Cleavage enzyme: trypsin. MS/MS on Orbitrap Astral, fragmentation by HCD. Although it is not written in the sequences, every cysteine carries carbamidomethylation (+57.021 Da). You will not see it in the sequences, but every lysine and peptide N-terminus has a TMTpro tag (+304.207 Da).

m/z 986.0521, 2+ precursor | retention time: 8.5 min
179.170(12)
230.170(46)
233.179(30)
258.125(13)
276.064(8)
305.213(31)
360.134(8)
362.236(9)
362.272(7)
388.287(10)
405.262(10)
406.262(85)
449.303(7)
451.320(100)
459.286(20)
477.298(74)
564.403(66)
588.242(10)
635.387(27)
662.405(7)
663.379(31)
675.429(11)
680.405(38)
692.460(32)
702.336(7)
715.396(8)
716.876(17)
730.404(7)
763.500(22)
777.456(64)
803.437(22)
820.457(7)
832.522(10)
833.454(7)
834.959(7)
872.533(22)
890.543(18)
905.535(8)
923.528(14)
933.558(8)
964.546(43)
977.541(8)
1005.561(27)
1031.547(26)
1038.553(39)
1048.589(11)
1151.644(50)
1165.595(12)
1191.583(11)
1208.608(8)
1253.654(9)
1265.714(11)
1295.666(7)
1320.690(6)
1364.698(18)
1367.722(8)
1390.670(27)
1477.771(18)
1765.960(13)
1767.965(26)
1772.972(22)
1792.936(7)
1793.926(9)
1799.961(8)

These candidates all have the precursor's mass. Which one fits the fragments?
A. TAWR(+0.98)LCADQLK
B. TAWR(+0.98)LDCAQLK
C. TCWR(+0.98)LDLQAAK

Answer: B

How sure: fairly high, 90%
Fragment ions:
mz,ion
258.13,internal-AW
276.06,internal-DC
305.21,whole tag
360.13,internal-CAQ
406.26,b(1)
449.30,a(2)
451.32,y(1)
459.29,b(2)-H2O
477.30,b(2)
564.40,y(2)
635.39,a(3)
663.38,b(3)
675.43,y(3)-NH3
692.46,y(3)
763.50,y(4)
803.44,b(4)-NH3
820.46,b(4)
923.53,y(5)
933.56,b(5)
977.54,precursor-NH3^2+
1031.55,b(6)-NH3
1038.55,y(6)
1048.59,b(6)
1151.64,y(7)
1191.58,b(7)-NH3
1208.61,b(7)
1390.67,b(9)-NH3
1477.77,y(9)-NH3